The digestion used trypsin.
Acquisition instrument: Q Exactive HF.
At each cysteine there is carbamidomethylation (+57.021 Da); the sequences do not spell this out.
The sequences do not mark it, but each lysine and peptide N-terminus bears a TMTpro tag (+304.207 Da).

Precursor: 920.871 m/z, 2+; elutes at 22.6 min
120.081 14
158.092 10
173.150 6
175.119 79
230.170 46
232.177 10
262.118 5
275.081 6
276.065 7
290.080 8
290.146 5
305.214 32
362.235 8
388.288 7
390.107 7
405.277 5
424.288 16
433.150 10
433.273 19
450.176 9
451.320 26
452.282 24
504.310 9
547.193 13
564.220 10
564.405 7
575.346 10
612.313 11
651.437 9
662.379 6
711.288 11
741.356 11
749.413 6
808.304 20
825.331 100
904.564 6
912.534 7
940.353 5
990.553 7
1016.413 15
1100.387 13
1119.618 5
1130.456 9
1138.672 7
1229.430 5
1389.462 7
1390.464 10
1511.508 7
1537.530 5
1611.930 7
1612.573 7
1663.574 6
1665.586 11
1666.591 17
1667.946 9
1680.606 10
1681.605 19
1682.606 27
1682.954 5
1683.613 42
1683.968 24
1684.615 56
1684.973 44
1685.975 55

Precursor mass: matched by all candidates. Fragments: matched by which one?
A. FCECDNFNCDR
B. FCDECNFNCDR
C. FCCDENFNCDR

FCECDNFNCDR, choice A. b and y ions that find a matching peak: 15 for A, 12 for B and 12 for C.

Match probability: 0.99
Fragment matches:
| m/z | ion |
|---|---|
| 120.081 | Imm-F |
| 158.092 | y1-17 |
| 175.119 | y1 |
| 290.146 | y2 |
| 305.214 | whole tag |
| 390.107 | int CDN |
| 424.288 | a1 |
| 433.150 | y3-17 |
| 450.176 | y3 |
| 452.282 | b1 |
| 547.193 | y4-17 |
| 564.220 | y4 |
| 612.313 | b2 |
| 711.288 | y5 |
| 741.356 | b3 |
| 808.304 | y6-17 |
| 825.331 | y6 |
| 940.353 | y7 |
| 1016.413 | b5 |
| 1100.387 | y8 |
| 1130.456 | b6 |
| 1229.430 | y9 |
| 1389.462 | y10 |
| 1390.464 | y10 iso1 |